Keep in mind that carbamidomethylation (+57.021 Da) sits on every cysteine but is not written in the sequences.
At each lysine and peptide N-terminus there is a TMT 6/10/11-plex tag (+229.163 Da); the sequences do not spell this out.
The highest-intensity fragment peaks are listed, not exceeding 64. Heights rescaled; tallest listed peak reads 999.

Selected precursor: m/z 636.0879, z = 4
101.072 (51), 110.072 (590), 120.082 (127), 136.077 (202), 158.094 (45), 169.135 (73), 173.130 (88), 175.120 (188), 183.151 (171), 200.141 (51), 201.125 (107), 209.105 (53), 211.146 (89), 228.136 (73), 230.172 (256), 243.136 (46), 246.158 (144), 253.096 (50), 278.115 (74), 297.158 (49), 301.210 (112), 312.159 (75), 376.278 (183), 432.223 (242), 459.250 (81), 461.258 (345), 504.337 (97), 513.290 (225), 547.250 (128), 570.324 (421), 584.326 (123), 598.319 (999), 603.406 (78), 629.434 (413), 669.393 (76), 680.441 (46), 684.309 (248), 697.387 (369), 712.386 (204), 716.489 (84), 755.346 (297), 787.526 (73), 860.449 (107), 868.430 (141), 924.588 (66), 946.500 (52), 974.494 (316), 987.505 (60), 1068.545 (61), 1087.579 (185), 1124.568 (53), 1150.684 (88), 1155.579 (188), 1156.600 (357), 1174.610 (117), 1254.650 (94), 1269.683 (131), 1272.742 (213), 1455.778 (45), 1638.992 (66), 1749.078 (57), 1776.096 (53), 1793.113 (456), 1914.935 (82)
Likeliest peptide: SSGHVYNLSLVSSLIAHDGEAR (99%)
Formula: C107[13C]4H178N31[15N]O36; Error: +1.5 ppm; Matched intensity: 66%; Backbone bonds with an ion: 17 of 21; Protein match: ABC-type transporter, periplasmic component: FeTfamily (H16_A0759, Q0KDL4); Species: Cupriavidus necator; Order not shown by the fragments: S1-G3, S13-L14, G19-E20
Peak assignments: 175.120 is y1, 246.158 is y2, 432.223 is y4, 547.250 is y5, 684.309 is y6, 755.346 is y7, 868.430 is y8, 1068.545 is y10, 1155.579 is y11, 1254.650 is y12, 461.258 is b3, 598.319 is b4, 697.387 is b5, 860.449 is b6, 974.494 is b7, 1087.579 is b8, 1174.610 is b9, 158.094 is y1-NH3, 1156.600 is b9-H2O, 1269.683 is b10-H2O, 1455.778 is b12-H2O, 570.324 is a4, 669.393 is a5, 946.500 is a7, 173.130 is internal LS-CO, 200.141 is internal NL-CO, 201.125 is internal LS, 209.105 is internal AH, 228.136 is internal NL, 253.096 is internal HD, 278.115 is internal YN, 110.072 is immonium H, 136.077 is immonium Y, 230.172 is cleaved tag

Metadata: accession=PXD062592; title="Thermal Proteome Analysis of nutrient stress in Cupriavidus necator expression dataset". The sample was taken from Cupriavidus necator H16. Cells lysed in urea or heated over a 30–100 °C gradient then lysed; tryptic digestion, TMT-10plex labelling for thermal profiling; nano-LC C18, 300 min gradient; Q Exactive positive mode, top-12 DDA HCD; MaxQuant search. Conditions of this sample: strain: H16; material: cells. Proteolysis was carried out with trypsin. Mass spectrometer: Q Exactive. Note that fragments of known charge are reported as if singly charged.